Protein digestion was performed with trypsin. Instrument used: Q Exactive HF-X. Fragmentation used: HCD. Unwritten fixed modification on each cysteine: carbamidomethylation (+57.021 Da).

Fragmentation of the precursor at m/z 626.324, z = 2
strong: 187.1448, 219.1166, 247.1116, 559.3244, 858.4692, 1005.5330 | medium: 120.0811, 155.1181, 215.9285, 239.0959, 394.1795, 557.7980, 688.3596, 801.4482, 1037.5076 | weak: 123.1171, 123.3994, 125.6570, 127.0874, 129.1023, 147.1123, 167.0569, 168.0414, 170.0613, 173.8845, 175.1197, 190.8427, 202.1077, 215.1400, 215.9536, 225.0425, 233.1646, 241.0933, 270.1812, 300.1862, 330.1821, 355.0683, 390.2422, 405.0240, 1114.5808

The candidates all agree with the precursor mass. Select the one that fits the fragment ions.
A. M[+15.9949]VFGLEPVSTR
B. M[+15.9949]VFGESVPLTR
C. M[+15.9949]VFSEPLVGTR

M[+15.9949]VFGLEPVSTR, candidate A.

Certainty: 99%
Fragment assignments: y1 175.1197, y5 559.3244, y6 688.3596, y7 801.4482, y8 858.4692, y9 1005.5330, b2 247.1116, b3 394.1795, b3-CH4SO 330.1821, a2 219.1166, F immonium 120.0811